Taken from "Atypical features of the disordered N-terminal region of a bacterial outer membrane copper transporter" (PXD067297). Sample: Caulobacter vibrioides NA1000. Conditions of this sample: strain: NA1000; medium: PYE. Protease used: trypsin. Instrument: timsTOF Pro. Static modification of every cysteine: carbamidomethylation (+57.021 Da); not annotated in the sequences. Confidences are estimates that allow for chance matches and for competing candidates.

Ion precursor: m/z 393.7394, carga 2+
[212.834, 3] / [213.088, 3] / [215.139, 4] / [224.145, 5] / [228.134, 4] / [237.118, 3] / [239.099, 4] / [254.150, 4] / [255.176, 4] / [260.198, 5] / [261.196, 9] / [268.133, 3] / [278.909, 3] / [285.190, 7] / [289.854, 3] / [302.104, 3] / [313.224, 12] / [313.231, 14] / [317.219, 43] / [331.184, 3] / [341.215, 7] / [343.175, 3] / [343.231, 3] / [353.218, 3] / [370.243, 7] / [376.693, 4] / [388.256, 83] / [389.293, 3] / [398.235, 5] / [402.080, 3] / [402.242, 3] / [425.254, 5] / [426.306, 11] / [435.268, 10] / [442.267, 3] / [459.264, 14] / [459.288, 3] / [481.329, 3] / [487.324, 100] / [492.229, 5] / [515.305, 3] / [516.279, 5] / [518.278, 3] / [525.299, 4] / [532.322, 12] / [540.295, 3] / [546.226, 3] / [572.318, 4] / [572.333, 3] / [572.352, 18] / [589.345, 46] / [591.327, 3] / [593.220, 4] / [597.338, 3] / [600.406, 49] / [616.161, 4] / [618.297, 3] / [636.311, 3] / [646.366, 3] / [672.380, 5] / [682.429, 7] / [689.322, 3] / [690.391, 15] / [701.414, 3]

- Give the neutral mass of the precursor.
  Mass (neutral) 785.464 Da, computed as (m/z − 1.00728) × 2.

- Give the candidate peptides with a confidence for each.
  DALVAGLK (confidence 99%)

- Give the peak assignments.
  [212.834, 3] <?> / [213.088, 3] <?> / [215.139, 4] <?> / [224.145, 5] <?> / [228.134, 4] <int. VAG> / [237.118, 3] <?> / [239.099, 4] <?> / [254.150, 4] <?> / [255.176, 4] <?> / [260.198, 5] <y2> / [261.196, 9] <?> / [268.133, 3] <?> / [278.909, 3] <?> / [285.190, 7] <?> / [289.854, 3] <?> / [302.104, 3] <?> / [313.224, 12] <?> / [313.231, 14] <?> / [317.219, 43] <y3> / [331.184, 3] <?> / [341.215, 7] <?> / [343.175, 3] <?> / [343.231, 3] <?> / [353.218, 3] <?> / [370.243, 7] <y4-H2O> / [376.693, 4] <?> / [388.256, 83] <y4> / [389.293, 3] <?> / [398.235, 5] <?> / [402.080, 3] <?> / [402.242, 3] <?> / [425.254, 5] <?> / [426.306, 11] <?> / [435.268, 10] <?> / [442.267, 3] <?> / [459.264, 14] <?> / [459.288, 3] <?> / [481.329, 3] <?> / [487.324, 100] <y5> / [492.229, 5] <?> / [515.305, 3] <?> / [516.279, 5] <?> / [518.278, 3] <?> / [525.299, 4] <?> / [532.322, 12] <?> / [540.295, 3] <?> / [546.226, 3] <?> / [572.318, 4] <?> / [572.333, 3] <?> / [572.352, 18] <?> / [589.345, 46] <?> / [591.327, 3] <?> / [593.220, 4] <?> / [597.338, 3] <?> / [600.406, 49] <y6> / [616.161, 4] <?> / [618.297, 3] <?> / [636.311, 3] <?> / [646.366, 3] <?> / [672.380, 5] <?> / [682.429, 7] <?> / [689.322, 3] <?> / [690.391, 15] <?> / [701.414, 3] <?>

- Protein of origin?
  UDP-N-acetylmuramate--L-alanine ligase (murC, B8H086), residues 412 to 419.